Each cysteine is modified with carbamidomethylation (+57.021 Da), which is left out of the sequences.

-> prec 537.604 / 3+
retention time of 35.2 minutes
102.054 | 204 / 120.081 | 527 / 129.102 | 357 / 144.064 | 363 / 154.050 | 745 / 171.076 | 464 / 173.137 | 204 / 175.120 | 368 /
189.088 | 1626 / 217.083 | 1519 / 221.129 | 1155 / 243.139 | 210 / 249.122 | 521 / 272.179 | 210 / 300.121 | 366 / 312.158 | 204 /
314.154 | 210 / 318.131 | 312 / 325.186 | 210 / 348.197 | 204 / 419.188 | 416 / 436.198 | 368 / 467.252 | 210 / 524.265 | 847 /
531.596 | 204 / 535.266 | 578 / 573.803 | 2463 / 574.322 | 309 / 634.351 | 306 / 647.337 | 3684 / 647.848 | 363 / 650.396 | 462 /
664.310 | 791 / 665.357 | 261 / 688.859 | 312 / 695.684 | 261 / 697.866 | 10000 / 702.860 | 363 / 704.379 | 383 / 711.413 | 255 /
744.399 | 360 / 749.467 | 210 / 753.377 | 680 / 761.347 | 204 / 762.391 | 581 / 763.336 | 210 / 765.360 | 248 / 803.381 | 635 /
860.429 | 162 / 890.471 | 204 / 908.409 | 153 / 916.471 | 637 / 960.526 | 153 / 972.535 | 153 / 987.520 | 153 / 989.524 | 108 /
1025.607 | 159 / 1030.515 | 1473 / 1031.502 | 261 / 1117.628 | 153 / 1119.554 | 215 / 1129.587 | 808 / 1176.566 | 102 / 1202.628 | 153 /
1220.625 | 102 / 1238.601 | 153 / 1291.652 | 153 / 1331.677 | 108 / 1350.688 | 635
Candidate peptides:
1) SETFVNLREVCTR, probability 99%
Intensity explained: 71%
Bonds covered: 9 of 12
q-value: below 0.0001
Precursor neutral mass: 1609.790 Da
Order not fixed by the main ion series: V5-N6, L7-R8, C11-T12
What each peak is:
102.054 → imm E
120.081 → imm F
175.120 → y1
189.088 → a2
217.083 → b2
221.129 → internal TF-CO
249.122 → internal TF
300.121 → b3-H2O
318.131 → b3
436.198 → y3
467.252 → y7²⁺
531.596 → precursor-H2O³⁺
535.266 → y4
573.803 → y9²⁺
647.337 → y10²⁺
664.310 → y5
688.859 → y11-H2O²⁺
697.866 → y11²⁺
753.377 → y12-H2O²⁺
762.391 → y12²⁺
803.381 → y6-NH3
916.471 → y7-NH3
1030.515 → y8-NH3
1129.587 → y9-NH3

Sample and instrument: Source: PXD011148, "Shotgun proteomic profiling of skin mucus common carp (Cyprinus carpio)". Sample: Cyprinus carpio. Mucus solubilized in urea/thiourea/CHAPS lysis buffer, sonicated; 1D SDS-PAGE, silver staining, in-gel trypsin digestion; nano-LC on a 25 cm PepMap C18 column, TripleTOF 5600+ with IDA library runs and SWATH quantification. For digestion, trypsin was used. Measured on TripleTOF 5600.